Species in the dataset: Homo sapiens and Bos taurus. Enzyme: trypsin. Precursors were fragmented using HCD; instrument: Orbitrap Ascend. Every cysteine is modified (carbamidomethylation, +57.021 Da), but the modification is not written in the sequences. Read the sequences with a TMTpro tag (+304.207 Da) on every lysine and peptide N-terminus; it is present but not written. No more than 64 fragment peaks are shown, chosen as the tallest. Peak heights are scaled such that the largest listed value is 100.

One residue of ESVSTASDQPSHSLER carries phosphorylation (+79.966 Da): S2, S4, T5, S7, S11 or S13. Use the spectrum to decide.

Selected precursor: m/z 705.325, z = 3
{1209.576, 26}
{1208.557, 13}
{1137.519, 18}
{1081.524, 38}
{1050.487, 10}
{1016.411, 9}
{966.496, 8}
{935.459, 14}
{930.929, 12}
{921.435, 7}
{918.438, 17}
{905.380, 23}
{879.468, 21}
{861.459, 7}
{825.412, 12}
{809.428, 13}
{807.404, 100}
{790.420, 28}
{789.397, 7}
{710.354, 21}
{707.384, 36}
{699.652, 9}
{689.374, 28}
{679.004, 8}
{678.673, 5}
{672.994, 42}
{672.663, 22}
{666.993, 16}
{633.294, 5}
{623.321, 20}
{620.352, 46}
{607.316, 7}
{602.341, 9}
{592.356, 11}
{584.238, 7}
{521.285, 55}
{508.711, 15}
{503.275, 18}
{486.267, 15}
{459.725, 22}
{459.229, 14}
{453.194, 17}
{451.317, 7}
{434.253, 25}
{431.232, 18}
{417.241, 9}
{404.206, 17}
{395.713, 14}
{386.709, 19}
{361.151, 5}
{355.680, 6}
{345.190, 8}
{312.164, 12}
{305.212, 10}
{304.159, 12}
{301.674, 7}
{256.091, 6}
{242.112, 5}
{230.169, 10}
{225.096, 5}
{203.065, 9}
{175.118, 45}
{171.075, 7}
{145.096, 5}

The peptide is ESVSTASDQPSHS(+79.97)LER; the site is S13. The evidence from y5++ at 361.151 and y4+ at 584.238 fits S13 and not S11. Supporting ion data: y7+ at 905.380, b8+ at 1081.524 and b9+ at 1209.576. Fit: S13, not S7. S13 fits y7+ at 905.380, b8+ at 1081.524 and b9+ at 1209.576; the alternative, T5, fails to.

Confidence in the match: confident
Fragment annotation: y1+ (175.118), int. SD (203.065), int. SH (225.096), y2+ (304.159), tag ion (305.212), y5-H3PO4++ (312.164), y6-H3PO4++ (355.680), y5++ (361.151), y7-H3PO4++ (404.206), y3+ (417.241), b1+ (434.253), y7++ (453.194), y4-H3PO4+ (486.267), b2-H2O+ (503.275), y8-NH3++ (508.711), b2+ (521.285), y4+ (584.238), a3+ (592.356), b3-H2O+ (602.341), b3+ (620.352), y5-H3PO4+ (623.321), parent-H3PO4+++ (672.663), parent-H3PO4+++ isotope (672.994), b4-H2O+ (689.374), parent-NH3+++ (699.652), b4+ (707.384), y6-H3PO4+ (710.354), b5-H2O+ (790.420), y7-H3PO4+ (807.404), b6-H2O+ (861.459), b6+ (879.468), y7+ (905.380), b15-H3PO4++ (921.435), y8-H3PO4+ (935.459), b7+ (966.496), y8-NH3+ (1016.411), y9-H3PO4+ (1050.487), b8+ (1081.524), y10-H3PO4+ (1137.519), y11-H3PO4+ (1208.557), b9+ (1209.576)